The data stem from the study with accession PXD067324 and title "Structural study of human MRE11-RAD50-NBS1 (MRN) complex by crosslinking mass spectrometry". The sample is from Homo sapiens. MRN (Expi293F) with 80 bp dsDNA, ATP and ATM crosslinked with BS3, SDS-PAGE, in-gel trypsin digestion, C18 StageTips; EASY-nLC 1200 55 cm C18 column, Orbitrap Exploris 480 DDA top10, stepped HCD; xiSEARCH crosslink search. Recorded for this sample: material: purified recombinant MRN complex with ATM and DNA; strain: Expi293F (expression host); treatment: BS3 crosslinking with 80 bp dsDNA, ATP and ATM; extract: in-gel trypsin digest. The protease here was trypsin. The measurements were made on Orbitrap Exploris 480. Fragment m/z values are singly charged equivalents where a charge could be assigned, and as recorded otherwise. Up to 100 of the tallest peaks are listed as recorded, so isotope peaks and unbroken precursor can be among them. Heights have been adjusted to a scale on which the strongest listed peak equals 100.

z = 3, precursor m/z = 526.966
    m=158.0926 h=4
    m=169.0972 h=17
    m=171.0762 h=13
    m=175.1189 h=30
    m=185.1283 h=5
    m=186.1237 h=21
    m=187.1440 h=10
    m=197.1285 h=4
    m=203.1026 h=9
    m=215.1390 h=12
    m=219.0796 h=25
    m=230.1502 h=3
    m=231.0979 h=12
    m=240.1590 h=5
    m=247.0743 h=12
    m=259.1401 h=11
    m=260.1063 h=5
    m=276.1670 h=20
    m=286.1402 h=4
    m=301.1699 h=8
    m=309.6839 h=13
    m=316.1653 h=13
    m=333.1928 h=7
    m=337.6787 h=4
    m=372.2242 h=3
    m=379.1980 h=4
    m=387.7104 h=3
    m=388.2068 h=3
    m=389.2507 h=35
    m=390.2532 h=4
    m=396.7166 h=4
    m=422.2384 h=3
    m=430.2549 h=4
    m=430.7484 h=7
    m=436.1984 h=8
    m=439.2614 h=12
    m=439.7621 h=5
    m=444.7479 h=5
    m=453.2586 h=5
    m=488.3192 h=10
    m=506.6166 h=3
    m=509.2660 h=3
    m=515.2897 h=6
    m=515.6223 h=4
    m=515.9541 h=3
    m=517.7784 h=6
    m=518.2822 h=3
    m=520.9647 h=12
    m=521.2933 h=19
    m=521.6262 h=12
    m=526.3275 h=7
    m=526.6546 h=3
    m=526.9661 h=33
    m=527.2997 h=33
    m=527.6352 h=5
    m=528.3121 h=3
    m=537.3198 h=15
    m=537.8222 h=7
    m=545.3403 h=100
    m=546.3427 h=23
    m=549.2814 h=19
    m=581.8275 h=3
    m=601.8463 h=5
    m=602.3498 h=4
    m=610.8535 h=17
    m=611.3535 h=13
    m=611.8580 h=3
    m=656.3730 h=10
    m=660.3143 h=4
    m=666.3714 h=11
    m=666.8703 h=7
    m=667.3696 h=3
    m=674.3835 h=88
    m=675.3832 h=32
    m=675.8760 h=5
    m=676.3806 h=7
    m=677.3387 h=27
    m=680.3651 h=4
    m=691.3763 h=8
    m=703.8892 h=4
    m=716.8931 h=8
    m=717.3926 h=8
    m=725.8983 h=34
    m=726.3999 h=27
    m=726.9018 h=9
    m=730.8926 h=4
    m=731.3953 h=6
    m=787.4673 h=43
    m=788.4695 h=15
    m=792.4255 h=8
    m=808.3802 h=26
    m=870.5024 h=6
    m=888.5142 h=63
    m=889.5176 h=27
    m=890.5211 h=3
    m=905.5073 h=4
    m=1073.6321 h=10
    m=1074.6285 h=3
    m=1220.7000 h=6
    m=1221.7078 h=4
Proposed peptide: KTEFK[Carbamidomethyl]TLEGVITR
Confidence in the match: 90%
Modifications: carbamidomethylation on K5
Theoretical neutral mass: 1577.8777 Da
Bonds covered: 12 of 12
From protein: DNA repair protein RAD50 (RAD50, Q92878)
Marked peaks: 175.1189 -> y1+, 276.1670 -> y2+, 389.2507 -> y3+, 488.3192 -> y4+, 545.3403 -> y5+, 674.3835 -> y6+, 787.4673 -> y7+, 888.5142 -> y8+, 1073.6321 -> y9+, 537.3198 -> y9++, 1220.7000 -> y10+, 610.8535 -> y10++, 725.8983 -> y12++, 230.1502 -> b2+, 691.3763 -> b5+, 792.4255 -> b6+, 396.7166 -> b6++, 905.5073 -> b7+, 453.2586 -> b7++, 517.7784 -> b8++, 158.0926 -> y1-NH3+, 259.1401 -> y2-NH3+, 372.2242 -> y3-NH3+, 186.1237 -> y3-H2O++, 656.3730 -> y6-H2O+, 870.5024 -> y8-H2O+, 601.8463 -> y10-H2O++, 666.3714 -> y11-H2O++, 716.8931 -> y12-H2O++, 717.3926 -> y12-NH3++, 337.6787 -> b5-NH3++, 387.7104 -> b6-H2O++, 388.2068 -> b6-NH3++, 444.7479 -> b7-NH3++, 509.2660 -> b8-NH3++, 520.9647 -> p-H2O+++, 521.2933 -> p-NH3+++, 526.9661 -> p+++, 187.1440 -> internal-TL-CO, 197.1285 -> internal-TL-H2O, 203.1026 -> internal-TE-CO, 215.1390 -> internal-TL, 231.0979 -> internal-TE, 286.1402 -> internal-EGV, 333.1928 -> internal-FK[Carbamidomethyl], 390.2532 -> y3+ 13C, 518.2822 -> b8++ 13C, 521.6262 -> p-NH3+++ 13C, 527.2997 -> p+++ 13C, 527.6352 -> p+++ 13C2, 537.8222 -> y9++ 13C, 546.3427 -> y5+ 13C, 602.3498 -> y10-H2O++ 13C, 611.3535 -> y10++ 13C, 611.8580 -> y10++ 13C2, 666.8703 -> y11-H2O++ 13C, 667.3696 -> y11-H2O++ 13C2, 675.3832 -> y6+ 13C, 676.3806 -> y6+ 13C2, 726.3999 -> y12++ 13C, 726.9018 -> y12++ 13C2, 788.4695 -> y7+ 13C, 889.5176 -> y8+ 13C, 890.5211 -> y8+ 13C2, 1074.6285 -> y9+ 13C, 1221.7078 -> y10+ 13C